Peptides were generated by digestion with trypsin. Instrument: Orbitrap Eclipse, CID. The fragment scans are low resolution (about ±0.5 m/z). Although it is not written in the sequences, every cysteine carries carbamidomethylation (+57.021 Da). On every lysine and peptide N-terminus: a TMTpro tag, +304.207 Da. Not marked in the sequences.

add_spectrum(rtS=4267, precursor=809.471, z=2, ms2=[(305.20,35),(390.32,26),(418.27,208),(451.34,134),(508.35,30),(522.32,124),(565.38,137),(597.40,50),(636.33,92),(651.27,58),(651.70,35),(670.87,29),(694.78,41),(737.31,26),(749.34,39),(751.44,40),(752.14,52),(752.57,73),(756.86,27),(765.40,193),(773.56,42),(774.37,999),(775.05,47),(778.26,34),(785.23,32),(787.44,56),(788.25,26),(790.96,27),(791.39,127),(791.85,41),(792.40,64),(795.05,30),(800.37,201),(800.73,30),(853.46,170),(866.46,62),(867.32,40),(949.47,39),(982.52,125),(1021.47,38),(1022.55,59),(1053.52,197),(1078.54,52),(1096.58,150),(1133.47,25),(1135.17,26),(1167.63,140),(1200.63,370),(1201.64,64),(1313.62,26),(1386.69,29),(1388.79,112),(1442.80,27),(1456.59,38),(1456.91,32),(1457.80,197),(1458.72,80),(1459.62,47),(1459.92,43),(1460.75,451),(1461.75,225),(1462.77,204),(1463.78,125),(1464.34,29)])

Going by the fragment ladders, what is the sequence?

Precursor at m/z 809.471 and 2+, hence neutral mass 1616.927 Da.

Beginning at water plus a proton (19.018), read the y ions from the C-terminus:
y1 451.34: +432.32 = K(+304.21)
y2 522.32: +70.98 = A
y3 651.27: +128.95 = E
y4 752.57: +101.30 = T
y5 853.46: +100.89 = T
y6 982.52: +129.06 = E
y7 1053.52: +71.00 = A
y8 1200.63: +147.11 = F
Taking the last y ion from MH+ leaves 417.30 = L/I with the terminal +304.21

Reading from the N-terminal end, the b series starts at a proton (1.007):
b1 418.27: +417.26 = L/I with the terminal +304.21
b2 565.38: +147.11 = F
b3 636.33: +70.95 = A
b4 765.40: +129.07 = E
b5 866.46: +101.06 = T
b7 1096.58: +230.12 = a gap that may be D + D, or E + T, or M + V (this step gives no order)
b8 1167.63: +71.05 = A
How far from the last b ion to MH+ minus water? 432.29 = K(+304.21)

Result: LFAETTEAK, 1616.927 Da (calculated). These steps cannot tell L from I.

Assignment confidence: 99%
Peak labels: y1 (451.34); y2 (522.32); y3 (651.27); y4 (752.57); y5 (853.46); y6 (982.52); y7 (1053.52); y8 (1200.63); b1 (418.27); b2 (565.38); b3 (636.33); b4 (765.40); b5 (866.46); b7 (1096.58); b8 (1167.63); b6-H2O (949.47); b7-H2O (1078.54); a1 (390.32); precursor-H2O++ (800.37); b5 iso1 (867.32); y8 iso1 (1201.64)